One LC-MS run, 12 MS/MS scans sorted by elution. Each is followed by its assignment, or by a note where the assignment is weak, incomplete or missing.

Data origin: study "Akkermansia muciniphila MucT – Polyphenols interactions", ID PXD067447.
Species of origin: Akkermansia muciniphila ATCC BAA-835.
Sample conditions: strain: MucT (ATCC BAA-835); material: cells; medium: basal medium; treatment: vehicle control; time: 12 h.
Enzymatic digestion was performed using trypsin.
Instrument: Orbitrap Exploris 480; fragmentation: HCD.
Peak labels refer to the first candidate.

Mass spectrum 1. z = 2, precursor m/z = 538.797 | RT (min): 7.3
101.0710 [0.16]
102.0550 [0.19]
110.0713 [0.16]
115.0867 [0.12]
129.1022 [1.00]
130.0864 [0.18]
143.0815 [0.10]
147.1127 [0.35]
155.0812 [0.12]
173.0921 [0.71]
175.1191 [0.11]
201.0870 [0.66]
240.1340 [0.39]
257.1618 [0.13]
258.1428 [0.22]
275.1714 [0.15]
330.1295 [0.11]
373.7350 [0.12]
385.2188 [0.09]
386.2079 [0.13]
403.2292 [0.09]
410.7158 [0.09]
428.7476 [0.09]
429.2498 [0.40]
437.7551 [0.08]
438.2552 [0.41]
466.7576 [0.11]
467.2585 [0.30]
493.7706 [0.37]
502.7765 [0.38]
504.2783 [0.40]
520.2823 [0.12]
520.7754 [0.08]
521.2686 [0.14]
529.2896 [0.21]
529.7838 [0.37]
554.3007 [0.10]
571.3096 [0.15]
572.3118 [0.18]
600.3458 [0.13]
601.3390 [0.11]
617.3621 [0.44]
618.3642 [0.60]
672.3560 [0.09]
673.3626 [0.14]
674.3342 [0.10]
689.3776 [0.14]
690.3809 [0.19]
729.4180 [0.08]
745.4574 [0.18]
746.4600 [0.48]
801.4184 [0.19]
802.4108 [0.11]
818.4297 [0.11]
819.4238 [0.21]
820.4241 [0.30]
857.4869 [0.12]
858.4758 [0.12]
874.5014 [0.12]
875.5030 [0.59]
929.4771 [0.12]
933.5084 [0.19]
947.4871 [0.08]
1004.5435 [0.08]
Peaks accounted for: 147.1127 is y1 +K | 275.1714 is y2 +Q | 403.2292 is y3 +Q | 504.2783 is y4 +T | 617.3621 is y5 +L | 745.4574 is y6 +K | 874.5014 is y7 +E | 437.7551 is y7 2+ | 201.0870 is b2 +AE | 330.1295 is b3 +E | 571.3096 is b5 +KL | 672.3560 is b6 +T | 129.1022 is y1-H2O | 130.0864 is y1-NH3 | 257.1618 is y2-H2O | 258.1428 is y2-NH3 | 385.2188 is y3-H2O | 386.2079 is y3-NH3 | 428.7476 is y7-H2O 2+ | 173.0921 is a2 | 101.0710 is immonium Q | 102.0550 is immonium E | 429.2498 is y7-H2O 2+ M+1 | 438.2552 is y7 2+ M+1 | 572.3118 is b5 M+1 | 618.3642 is y5 M+1 | 673.3626 is b6 M+1 | 746.4600 is y6 M+1 | 875.5030 is y7 M+1
Best candidate: AEEKLTQQK at M+2
Certainty: 99%

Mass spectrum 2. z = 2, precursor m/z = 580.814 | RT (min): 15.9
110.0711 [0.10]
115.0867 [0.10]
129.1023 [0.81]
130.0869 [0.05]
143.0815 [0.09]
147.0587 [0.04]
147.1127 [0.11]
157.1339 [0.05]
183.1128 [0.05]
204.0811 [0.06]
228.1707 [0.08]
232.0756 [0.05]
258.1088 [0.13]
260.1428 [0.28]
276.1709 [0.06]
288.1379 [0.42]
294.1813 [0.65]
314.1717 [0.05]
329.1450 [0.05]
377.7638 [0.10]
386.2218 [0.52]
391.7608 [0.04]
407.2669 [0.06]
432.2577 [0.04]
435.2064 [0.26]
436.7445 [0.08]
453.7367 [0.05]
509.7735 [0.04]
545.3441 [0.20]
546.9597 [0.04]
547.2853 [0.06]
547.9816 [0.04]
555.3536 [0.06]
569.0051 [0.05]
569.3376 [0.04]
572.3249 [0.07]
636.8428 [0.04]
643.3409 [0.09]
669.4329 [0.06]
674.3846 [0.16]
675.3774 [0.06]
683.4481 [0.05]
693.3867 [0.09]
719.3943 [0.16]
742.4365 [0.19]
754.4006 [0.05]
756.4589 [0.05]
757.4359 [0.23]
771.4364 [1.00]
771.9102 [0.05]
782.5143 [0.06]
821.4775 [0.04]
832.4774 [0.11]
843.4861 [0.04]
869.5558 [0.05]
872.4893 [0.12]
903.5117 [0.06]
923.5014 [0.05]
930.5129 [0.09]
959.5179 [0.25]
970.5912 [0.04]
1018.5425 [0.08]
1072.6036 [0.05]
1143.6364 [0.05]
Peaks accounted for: 147.1127 is y1 +K | 719.3943 is y6 | 832.4774 is y7 +L | 903.5117 is y8 +A | 1018.5425 is y9 +D | 509.7735 is y9 2+ | 143.0815 is b2 +AA | 258.1088 is b3 +D | 329.1450 is b4 +A | 129.1023 is y1-H2O | 130.0869 is y1-NH3 | 115.0867 is a2
Best candidate: AADALSDQ(+0.98)LKK
Certainty: 70%

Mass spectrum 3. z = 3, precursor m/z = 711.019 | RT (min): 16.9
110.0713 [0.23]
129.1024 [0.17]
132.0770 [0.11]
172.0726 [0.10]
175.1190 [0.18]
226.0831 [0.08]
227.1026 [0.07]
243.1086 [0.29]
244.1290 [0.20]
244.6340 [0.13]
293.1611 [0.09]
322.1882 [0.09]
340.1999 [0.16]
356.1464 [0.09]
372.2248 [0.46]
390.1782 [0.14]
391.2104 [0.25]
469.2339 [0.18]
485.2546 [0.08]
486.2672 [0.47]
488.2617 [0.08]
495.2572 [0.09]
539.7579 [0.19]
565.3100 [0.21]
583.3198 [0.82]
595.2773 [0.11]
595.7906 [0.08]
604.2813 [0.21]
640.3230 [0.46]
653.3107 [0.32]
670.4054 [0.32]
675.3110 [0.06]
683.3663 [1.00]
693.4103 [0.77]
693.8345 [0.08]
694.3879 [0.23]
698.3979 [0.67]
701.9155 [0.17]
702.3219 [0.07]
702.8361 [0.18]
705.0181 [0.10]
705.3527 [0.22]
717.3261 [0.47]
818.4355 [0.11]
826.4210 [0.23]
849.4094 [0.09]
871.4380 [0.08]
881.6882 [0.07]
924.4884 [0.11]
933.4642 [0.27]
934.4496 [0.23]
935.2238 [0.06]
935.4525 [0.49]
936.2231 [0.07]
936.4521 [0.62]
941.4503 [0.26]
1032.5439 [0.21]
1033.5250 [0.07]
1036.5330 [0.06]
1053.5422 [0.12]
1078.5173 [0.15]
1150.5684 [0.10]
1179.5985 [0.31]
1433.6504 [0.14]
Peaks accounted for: 175.1190 is y1 +R | 826.4210 is y6 | 941.4503 is y7 +D | 1078.5173 is y8 +H | 539.7579 is y8 2+ | 604.2813 is y9 2+ +E | 1433.6504 is y11 +PE | 717.3261 is y11 2+ | 391.2104 is b3 +RYA | 488.2617 is b4 +P | 244.6340 is b4 2+ | 293.1611 is b5 2+ +P | 698.3979 is b6 +I | 924.4884 is b8 +PE | 1053.5422 is b9 +E | 595.7906 is b10 2+ +H | 653.3107 is b11 2+ +D | 595.2773 is y9-H2O 2+ | 670.4054 is a6 | 705.0181 is p-H2O 3+ | 705.3527 is p-NH3 3+ | 356.1464 is int. PEE | 110.0713 is immonium H
Best candidate: RYAPPIPEEHDSYC(+71.04)VKR
Certainty: 70%

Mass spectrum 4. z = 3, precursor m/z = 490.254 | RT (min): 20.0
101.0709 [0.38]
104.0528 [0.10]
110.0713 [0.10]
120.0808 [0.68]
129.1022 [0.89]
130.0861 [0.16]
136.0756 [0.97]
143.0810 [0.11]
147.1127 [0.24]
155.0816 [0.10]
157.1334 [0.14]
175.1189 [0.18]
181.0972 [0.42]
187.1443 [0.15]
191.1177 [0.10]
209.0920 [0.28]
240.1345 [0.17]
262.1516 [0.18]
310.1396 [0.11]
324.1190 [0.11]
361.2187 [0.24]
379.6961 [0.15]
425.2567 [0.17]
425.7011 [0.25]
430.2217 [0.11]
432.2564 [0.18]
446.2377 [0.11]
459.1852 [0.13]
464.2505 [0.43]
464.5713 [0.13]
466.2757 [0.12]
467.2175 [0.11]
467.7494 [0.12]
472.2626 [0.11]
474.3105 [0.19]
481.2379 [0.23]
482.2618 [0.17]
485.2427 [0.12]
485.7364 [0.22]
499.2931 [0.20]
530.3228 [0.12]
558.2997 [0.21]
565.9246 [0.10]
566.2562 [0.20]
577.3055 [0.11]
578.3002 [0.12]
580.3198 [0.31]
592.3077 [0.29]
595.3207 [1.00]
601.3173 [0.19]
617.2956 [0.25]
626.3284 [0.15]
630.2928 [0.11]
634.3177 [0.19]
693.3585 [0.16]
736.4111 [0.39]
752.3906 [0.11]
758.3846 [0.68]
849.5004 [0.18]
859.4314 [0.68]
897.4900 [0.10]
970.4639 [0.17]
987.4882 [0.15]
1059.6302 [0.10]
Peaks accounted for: 147.1127 is y1 +K | 432.2564 is y3 +RE | 595.3207 is y4 +Y | 758.3846 is y5 +Y | 379.6961 is y5 2+ | 859.4314 is y6 +T | 430.2217 is y6 2+ | 987.4882 is y7 +Q | 601.3173 is y9 2+ +TL | 482.2618 is b5 | 129.1022 is y1-H2O | 130.0861 is y1-NH3 | 577.3055 is y4-H2O | 578.3002 is y4-NH3 | 970.4639 is y7-NH3 | 485.2427 is y7-H2O 2+ | 485.7364 is y7-NH3 2+ | 464.2505 is b5-H2O | 592.3077 is b6-H2O | 693.3585 is b7-H2O | 143.0810 is a2 | 240.1345 is a3 | 181.0972 is int. T(-18.01)P | 101.0709 is immonium Q | 136.0756 is immonium Y
Best candidate: ST(-18.01)PTLQTYYREK
Certainty: 35%
Runners-up: STPT(-18.01)LQTYYREK - 30%; S(-18.01)TPTLQTYYREK - 20%

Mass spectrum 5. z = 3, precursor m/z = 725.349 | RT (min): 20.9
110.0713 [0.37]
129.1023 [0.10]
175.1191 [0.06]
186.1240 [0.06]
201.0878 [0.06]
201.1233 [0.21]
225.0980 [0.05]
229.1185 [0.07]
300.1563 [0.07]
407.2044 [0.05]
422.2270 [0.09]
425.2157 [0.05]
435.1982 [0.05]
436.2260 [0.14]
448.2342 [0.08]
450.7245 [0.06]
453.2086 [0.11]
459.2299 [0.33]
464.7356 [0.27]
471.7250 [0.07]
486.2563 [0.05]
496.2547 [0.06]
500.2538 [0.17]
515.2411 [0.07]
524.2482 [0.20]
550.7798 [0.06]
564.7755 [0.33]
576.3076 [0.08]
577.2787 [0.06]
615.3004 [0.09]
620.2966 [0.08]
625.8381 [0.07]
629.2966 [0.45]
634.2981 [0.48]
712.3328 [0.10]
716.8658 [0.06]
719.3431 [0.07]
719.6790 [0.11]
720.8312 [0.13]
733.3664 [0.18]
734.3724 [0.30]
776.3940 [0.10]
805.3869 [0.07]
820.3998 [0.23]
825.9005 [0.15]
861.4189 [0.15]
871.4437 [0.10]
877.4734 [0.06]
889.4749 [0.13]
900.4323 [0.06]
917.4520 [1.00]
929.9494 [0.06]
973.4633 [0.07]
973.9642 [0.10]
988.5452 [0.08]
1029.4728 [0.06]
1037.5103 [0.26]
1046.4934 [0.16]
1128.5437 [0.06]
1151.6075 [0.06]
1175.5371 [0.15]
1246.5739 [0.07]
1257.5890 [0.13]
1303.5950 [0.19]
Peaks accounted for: 175.1191 is y1 +R | 448.2342 is y3 +VC(+71.04) | 577.2787 is y4 +E | 634.2981 is y5 +G | 733.3664 is y6 +V | 820.3998 is y7 +S | 917.4520 is y8 +P | 459.2299 is y8 2+ | 1046.4934 is y9 +E | 1175.5371 is y10 +E | 1246.5739 is y11 +A | 1303.5950 is y12 +G | 720.8312 is y13 2+ +H | 825.9005 is y15 2+ +PL | 861.4189 is y16 2+ +A | 929.9494 is y17 2+ +H | 973.4633 is y18 2+ +S | 229.1185 is b2 +DL | 453.2086 is b4 +SH | 524.2482 is b5 +A | 871.4437 is b8 +PLH | 436.2260 is b8 2+ | 464.7356 is b9 2+ +G | 500.2538 is b10 2+ +A | 1128.5437 is b11 +E | 564.7755 is b11 2+ | 1257.5890 is b12 +E | 629.2966 is b12 2+ | 900.4323 is y8-NH3 | 1029.4728 is y9-NH3 | 515.2411 is y9-NH3 2+ | 435.1982 is b4-H2O | 620.2966 is b12-H2O 2+ | 712.3328 is b14-H2O 2+ | 201.1233 is a2 | 425.2157 is a4 | 496.2547 is a5 | 719.3431 is p-H2O 3+ | 719.6790 is p-NH3 3+ | 201.0878 is int. AE | 225.0980 is int. SH | 110.0713 is immonium H | 973.9642 is y18 2+ M+1
Best candidate: DLSHAPLHGAEEPSVGEVC(+71.04)R
Certainty: 75%

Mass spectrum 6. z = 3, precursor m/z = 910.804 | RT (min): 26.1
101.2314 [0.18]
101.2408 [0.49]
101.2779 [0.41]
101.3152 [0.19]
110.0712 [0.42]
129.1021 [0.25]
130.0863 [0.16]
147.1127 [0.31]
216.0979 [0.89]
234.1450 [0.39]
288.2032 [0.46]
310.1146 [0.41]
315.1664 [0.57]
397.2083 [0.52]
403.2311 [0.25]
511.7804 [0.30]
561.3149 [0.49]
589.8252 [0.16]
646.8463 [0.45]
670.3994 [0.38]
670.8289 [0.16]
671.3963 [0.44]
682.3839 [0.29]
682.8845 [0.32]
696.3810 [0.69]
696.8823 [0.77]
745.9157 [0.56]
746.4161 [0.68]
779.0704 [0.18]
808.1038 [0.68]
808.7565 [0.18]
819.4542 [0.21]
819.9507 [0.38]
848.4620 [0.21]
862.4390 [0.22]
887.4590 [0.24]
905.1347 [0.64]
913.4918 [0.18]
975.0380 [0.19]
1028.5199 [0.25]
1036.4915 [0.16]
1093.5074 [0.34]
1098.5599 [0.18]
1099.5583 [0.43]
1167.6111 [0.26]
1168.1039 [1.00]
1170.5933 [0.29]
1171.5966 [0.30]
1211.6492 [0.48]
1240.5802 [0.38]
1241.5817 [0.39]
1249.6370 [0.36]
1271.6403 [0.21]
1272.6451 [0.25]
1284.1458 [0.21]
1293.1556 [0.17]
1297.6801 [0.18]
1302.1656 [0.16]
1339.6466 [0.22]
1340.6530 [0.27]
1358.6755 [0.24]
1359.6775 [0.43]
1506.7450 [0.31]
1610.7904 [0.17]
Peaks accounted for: 147.1127 is y1 +K | 234.1450 is y2 +S | 397.2083 is y3 +Y | 1036.4915 is y8 | 1093.5074 is y9 +G | 1240.5802 is y10 +F | 1339.6466 is y11 +V | 310.1146 is b3 +HGD | 511.7804 is b9 2+ | 561.3149 is b10 2+ +V | 589.8252 is b11 2+ +G | 646.8463 is b13 2+ +GG | 696.3810 is b14 2+ +V | 745.9157 is b15 2+ +V | 819.4542 is b16 2+ +F | 1167.6111 is b22 2+ | 129.1021 is y1-H2O | 130.0863 is y1-NH3 | 1284.1458 is b24-NH3 2+ | 905.1347 is p-NH3 3+ | 403.2311 is int. GVVF | 110.0712 is immonium H | 696.8823 is b14 2+ M+1 | 746.4161 is b15 2+ M+1 | 819.9507 is b16 2+ M+1 | 1241.5817 is y10 M+1 | 1340.6530 is y11 M+1
Best candidate: HGDKRAPIFVGGGVVFGPRPC(+71.04)DYSK
Certainty: 70%

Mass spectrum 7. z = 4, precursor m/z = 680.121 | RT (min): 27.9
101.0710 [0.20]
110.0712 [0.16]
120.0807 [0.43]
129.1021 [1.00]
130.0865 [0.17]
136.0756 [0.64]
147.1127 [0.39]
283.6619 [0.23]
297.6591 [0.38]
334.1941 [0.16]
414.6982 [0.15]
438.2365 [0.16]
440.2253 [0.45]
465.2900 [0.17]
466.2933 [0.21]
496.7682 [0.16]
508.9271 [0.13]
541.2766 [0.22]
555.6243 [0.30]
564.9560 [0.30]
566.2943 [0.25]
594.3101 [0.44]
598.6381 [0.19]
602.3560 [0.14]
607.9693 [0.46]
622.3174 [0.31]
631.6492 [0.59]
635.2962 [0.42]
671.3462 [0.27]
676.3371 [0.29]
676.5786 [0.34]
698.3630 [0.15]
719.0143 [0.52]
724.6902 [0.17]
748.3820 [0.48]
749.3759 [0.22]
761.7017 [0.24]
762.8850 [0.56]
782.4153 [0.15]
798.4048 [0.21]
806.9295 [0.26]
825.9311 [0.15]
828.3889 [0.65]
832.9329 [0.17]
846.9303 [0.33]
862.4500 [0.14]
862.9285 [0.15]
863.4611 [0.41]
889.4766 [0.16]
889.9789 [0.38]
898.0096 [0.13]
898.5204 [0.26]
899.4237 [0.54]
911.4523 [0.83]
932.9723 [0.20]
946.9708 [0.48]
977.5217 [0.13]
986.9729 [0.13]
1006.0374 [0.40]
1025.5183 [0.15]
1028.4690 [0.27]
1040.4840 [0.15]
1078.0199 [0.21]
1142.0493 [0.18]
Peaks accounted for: 147.1127 is y1 +K | 602.3560 is y6 | 806.9295 is y14 2+ | 863.4611 is y15 2+ +I | 977.5217 is y17 2+ +DI | 1006.0374 is y18 2+ +G | 594.3101 is b5 | 297.6591 is b5 2+ | 440.2253 is b8 2+ +IGD | 496.7682 is b9 2+ +I | 129.1021 is y1-H2O | 130.0865 is y1-NH3 | 101.0710 is immonium Q | 110.0712 is immonium H
Best candidate: TRQAHIGDIITC(+71.04)HIRESIPTASVK
Certainty: 35%

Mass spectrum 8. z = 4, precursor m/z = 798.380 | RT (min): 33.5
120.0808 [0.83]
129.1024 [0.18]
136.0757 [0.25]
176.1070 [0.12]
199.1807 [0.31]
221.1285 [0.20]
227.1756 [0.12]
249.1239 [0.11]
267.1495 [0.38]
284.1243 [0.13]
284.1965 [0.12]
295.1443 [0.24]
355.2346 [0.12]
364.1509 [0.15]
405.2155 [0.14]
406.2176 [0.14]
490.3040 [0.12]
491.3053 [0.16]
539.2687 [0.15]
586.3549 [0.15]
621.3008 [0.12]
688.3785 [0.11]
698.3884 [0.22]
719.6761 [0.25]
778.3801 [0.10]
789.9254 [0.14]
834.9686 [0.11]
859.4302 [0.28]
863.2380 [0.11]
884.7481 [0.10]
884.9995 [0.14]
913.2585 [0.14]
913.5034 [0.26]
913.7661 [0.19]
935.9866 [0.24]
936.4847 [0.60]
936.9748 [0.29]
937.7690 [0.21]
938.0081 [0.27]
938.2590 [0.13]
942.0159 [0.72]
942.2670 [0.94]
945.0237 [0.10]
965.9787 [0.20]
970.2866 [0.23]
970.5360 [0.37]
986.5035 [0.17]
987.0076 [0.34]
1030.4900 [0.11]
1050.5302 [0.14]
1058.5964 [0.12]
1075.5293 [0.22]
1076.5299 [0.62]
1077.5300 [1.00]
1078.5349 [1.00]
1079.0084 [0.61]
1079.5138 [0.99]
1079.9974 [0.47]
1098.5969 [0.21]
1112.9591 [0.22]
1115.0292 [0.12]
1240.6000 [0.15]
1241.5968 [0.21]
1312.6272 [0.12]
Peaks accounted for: 859.4302 is y7 | 1030.4900 is y17 2+ | 1079.0084 is y18 2+ +P | 719.6761 is y18 3+ | 295.1443 is b2 +FF | 778.3801 is b7 | 129.1024 is y1-H2O | 267.1495 is a2 | 120.0808 is immonium F | 1079.5138 is y18 2+ M+1
Best candidate: FFSPDALANAPEGFEC(+71.04)LDAKHPDWKGEK
Certainty: 35%

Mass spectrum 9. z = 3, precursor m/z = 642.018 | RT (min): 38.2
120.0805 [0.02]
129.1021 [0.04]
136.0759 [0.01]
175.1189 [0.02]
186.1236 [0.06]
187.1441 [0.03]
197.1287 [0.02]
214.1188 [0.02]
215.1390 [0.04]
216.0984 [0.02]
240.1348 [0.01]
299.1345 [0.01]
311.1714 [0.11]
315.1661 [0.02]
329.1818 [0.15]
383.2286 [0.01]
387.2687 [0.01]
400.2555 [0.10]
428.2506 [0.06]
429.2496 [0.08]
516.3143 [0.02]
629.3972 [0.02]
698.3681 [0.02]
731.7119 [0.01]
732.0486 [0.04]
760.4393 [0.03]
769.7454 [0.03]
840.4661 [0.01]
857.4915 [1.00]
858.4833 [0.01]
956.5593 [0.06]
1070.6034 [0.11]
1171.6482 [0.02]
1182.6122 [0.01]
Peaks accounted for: 175.1189 is y1 +R | 299.1345 is b4 | 214.1188 is a3
Best candidate: PGSGGKVARAAGQQAIVSNR
Certainty: 25%

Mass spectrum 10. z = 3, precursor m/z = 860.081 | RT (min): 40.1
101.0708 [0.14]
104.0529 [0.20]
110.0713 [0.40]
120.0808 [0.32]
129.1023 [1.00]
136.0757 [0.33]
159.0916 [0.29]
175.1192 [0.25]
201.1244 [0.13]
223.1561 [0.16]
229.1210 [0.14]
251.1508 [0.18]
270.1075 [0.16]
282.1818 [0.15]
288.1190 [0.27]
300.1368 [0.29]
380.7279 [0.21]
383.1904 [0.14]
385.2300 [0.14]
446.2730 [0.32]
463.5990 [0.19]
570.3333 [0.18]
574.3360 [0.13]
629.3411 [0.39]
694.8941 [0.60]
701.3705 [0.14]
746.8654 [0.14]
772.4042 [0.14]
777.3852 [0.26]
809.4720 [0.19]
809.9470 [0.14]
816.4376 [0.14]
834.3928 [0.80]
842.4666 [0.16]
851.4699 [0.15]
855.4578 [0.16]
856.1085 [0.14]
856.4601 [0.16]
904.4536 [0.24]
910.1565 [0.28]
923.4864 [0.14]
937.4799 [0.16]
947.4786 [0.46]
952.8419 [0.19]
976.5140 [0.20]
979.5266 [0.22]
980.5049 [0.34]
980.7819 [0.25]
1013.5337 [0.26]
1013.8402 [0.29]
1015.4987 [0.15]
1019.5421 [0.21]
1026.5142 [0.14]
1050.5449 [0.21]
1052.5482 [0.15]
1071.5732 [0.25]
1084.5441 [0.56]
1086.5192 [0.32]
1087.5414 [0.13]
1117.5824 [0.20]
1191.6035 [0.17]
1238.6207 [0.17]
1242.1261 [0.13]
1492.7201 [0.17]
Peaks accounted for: 175.1192 is y1 +R | 777.3852 is y5 | 834.3928 is y6 +G | 947.4786 is y7 +L | 1117.5824 is y9 +GL | 1492.7201 is y12 +PYD | 746.8654 is y12 2+ | 570.3333 is b5 | 701.3705 is b6 +M | 772.4042 is b7 +A | 1015.4987 is b9 +DQ | 1086.5192 is b10 +A | 120.0808 is b2-H2O 2+ | 101.0708 is immonium Q | 104.0529 is immonium M | 136.0757 is immonium Y | 159.0916 is immonium W
Best candidate: KQDVVMADQAPYDGLLGWEC(+71.04)IR
Certainty: 35%

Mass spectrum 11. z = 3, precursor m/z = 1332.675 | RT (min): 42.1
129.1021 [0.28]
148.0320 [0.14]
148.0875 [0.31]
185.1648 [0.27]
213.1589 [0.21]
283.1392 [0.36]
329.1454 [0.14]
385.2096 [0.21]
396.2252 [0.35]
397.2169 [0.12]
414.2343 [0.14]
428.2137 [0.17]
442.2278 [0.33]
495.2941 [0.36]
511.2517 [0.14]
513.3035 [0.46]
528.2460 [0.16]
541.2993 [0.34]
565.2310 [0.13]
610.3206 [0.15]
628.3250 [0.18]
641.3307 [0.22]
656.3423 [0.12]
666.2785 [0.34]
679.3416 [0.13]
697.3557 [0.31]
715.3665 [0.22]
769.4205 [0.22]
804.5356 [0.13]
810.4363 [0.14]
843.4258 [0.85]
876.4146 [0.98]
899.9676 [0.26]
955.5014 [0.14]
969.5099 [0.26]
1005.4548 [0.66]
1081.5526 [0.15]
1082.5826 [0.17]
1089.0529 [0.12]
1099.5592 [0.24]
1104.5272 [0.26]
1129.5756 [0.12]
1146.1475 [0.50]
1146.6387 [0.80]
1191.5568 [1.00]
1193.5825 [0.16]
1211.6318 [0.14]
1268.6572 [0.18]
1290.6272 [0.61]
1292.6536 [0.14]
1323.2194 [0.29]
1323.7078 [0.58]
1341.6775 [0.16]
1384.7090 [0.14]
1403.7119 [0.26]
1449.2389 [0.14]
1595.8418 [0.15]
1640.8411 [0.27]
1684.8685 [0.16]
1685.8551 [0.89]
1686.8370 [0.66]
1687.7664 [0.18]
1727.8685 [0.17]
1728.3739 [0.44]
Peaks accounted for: none
Best candidate: not identified

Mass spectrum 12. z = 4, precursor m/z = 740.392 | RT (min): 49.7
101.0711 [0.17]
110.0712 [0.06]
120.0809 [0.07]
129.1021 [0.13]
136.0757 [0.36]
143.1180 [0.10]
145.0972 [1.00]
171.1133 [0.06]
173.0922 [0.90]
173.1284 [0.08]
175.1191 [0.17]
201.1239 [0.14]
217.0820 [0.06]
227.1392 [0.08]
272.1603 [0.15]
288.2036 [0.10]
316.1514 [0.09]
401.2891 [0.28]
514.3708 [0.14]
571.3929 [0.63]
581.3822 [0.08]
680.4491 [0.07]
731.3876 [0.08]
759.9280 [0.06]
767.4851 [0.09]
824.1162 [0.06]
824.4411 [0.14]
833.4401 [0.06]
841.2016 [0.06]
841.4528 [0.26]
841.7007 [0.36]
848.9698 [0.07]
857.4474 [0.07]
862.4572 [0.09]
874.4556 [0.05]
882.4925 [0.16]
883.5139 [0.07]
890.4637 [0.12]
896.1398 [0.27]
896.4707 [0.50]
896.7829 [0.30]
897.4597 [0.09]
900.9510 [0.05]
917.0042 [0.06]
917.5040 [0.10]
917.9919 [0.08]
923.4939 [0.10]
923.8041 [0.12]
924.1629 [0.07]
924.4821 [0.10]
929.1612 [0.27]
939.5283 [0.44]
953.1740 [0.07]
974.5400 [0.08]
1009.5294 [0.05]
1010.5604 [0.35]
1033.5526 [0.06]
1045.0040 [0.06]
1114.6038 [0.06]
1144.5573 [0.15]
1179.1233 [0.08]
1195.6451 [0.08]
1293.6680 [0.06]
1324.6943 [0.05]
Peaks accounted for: 175.1191 is y1 +R | 288.2036 is y2 +I | 939.5283 is y8 | 1010.5604 is y9 +A | 1114.6038 is y19 2+ | 1179.1233 is y20 2+ +E | 101.0711 is immonium Q | 110.0712 is immonium H | 120.0809 is immonium F
Best candidate: LPQDFEHAVNSPRWRNAHMNIGVIR at M+1
Certainty: 45%